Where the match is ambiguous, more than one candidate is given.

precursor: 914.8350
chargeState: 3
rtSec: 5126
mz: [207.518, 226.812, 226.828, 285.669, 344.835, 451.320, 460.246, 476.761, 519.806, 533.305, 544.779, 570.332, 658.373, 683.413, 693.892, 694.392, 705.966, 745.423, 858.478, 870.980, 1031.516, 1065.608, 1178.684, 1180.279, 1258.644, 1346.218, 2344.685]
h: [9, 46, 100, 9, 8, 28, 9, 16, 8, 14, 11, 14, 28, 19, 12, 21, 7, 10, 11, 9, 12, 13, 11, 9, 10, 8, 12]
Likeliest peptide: [+304.2071]-HQLPDGLLHAVGAVGDFMEK[+304.2071]
Probability: 0.90
Error: +0.4 ppm
Bonds covered: 9 of 19
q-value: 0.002
Stretches of unproven order: H1-Q2, P4-G6, V11-D16, F17-E19
Marked peaks:
y1 451.320
b9++ 658.373
b3 683.413
b6++ 476.761
b2 570.332
b7++ 533.305
b7 1065.608
b10++ 693.892
b8 1178.684
y4 858.478
b2++ 285.669

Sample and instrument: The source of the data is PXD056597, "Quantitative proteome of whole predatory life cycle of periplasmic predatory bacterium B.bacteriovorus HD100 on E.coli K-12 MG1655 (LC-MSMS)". The analysed material came from Bdellovibrio bacteriovorus HD100. Sample conditions: strain: HD100 and K-12 MG1655; material: cell pellet; genotype: wild type; medium: Ca/HEPES buffer. The proteins were cleaved with trypsin. For these measurements the instrument was Orbitrap Fusion Lumos.